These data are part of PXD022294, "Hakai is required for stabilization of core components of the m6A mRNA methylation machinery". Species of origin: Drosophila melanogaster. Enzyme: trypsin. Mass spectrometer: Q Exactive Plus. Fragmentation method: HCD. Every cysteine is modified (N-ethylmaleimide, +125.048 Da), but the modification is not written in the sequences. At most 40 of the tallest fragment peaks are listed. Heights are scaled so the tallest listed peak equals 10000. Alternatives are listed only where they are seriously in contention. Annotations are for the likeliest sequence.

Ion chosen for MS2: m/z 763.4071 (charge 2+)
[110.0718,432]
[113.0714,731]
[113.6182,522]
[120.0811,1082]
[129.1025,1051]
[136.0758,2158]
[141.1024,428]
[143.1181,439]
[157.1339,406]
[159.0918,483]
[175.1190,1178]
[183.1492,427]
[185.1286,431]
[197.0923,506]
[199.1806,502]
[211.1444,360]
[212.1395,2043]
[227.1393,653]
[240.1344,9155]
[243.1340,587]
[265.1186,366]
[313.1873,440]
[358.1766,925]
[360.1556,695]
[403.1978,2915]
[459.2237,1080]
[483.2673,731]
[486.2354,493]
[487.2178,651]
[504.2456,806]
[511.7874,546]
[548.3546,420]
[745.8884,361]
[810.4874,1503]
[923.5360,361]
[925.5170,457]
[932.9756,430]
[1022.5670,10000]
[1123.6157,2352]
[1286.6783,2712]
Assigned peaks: 175.12 (y1), 548.35 (y4), 810.49 (y6), 925.52 (y7), 1022.57 (y8), 511.79 (y8++), 1123.62 (y9), 1286.68 (y10), 240.13 (b2), 403.20 (b3), 504.25 (b4), 486.24 (b4-H2O), 487.22 (b4-NH3), 212.14 (a2), 265.12 (internal-YT), 120.08 (immonium F), 136.08 (immonium Y)
Proposed peptides: {"[+26.0157]-VNYTPDYVFLLR": 0.80, "something unlisted": 0.20}